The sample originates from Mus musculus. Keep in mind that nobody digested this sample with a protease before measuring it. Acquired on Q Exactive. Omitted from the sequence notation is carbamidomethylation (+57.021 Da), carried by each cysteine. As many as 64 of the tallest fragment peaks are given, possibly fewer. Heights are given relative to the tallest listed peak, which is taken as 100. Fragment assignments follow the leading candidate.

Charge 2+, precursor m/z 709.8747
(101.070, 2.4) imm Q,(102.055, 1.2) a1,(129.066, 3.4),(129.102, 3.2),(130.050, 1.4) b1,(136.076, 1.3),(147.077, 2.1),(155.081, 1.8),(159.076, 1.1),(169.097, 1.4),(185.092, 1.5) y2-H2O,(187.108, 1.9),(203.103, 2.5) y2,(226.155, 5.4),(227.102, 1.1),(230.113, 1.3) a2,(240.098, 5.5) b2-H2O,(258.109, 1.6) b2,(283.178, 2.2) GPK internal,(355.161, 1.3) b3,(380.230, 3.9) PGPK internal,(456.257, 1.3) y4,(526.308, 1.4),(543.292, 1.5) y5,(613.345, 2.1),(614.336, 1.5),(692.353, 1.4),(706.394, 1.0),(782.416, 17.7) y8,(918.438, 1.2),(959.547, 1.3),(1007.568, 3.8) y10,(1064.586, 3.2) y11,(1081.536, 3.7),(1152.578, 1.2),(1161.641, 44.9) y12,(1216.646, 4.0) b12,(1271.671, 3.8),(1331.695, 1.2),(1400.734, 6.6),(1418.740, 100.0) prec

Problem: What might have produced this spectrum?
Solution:
1. (ac)-SQPGPKPAASPRPS	confident

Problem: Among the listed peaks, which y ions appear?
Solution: y2, y4, y5, y8, y10, y11 and y12.